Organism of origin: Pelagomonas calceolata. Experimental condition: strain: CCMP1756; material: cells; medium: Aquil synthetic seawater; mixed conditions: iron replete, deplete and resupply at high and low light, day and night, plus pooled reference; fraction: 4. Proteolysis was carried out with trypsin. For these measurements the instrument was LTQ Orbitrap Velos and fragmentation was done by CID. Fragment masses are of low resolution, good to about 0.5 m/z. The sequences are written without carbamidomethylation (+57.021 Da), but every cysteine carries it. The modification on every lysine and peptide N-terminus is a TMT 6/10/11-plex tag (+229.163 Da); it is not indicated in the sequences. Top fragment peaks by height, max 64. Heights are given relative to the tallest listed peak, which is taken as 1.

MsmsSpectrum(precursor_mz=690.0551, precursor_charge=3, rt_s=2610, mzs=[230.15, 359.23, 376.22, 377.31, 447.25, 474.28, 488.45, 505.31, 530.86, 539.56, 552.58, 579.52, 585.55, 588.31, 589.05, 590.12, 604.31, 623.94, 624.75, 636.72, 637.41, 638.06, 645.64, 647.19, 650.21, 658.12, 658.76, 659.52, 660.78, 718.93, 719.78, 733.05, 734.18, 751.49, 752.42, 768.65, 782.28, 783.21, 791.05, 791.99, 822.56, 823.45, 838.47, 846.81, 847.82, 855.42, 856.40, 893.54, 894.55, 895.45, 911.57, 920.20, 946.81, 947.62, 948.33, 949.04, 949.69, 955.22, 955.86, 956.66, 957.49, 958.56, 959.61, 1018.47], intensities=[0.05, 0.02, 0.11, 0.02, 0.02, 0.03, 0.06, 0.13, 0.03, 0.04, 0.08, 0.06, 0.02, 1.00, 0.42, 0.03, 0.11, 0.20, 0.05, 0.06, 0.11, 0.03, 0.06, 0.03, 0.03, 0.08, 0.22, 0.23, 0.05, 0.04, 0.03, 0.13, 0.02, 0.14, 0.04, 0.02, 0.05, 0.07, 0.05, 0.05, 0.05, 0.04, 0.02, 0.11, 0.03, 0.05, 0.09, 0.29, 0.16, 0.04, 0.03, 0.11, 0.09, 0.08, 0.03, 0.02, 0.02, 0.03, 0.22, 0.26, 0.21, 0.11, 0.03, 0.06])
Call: EETKNDAAFVEK (almost certain, 99%)
Monoisotopic mass: 2067.1457 Da
Bond coverage: 7 of 11
Residues the ladder does not order: E1-E2, T3-D6
Matched peaks: 376.22 = y1, 505.31 = y2, 604.31 = y3, 751.49 = y4, 822.56 = y5, 893.54 = y6, 447.25 = y6++, 791.05 = y10++, 588.31 = b6++, 623.94 = b7++, 659.52 = b8++, 733.05 = b9++, 846.81 = b11++ or y11-H2O++, 377.31 = y1 13C, 752.42 = y4 13C, 823.45 = y5 13C, 894.55 = y6 13C